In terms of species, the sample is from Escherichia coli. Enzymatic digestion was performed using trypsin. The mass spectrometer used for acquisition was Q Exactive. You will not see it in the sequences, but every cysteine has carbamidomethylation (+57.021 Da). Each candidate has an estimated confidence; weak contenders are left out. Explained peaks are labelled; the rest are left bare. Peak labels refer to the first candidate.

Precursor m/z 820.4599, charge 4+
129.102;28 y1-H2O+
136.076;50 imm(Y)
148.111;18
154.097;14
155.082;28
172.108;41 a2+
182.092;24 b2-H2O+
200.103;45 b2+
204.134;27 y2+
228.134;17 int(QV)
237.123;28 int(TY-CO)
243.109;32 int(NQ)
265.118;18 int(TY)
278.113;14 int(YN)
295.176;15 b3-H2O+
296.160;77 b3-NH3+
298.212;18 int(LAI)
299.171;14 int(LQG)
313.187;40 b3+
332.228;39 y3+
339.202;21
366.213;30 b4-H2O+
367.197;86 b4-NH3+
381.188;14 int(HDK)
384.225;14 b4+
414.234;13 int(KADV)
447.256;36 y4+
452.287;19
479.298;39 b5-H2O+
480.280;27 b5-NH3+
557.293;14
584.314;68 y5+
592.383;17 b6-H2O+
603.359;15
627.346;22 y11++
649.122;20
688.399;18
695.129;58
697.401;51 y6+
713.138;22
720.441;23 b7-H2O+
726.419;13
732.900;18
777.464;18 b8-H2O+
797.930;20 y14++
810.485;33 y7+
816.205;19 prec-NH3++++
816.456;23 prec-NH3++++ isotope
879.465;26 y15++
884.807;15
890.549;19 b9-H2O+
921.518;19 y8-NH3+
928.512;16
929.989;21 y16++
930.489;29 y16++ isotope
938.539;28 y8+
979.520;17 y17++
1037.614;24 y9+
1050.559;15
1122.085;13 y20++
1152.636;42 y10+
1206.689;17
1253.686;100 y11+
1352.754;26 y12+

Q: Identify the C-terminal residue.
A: Residue: lysine (K).

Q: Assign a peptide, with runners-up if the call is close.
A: QALAILQGLKADVVTYNQVTDVQILHDKGK
Confidence: 99%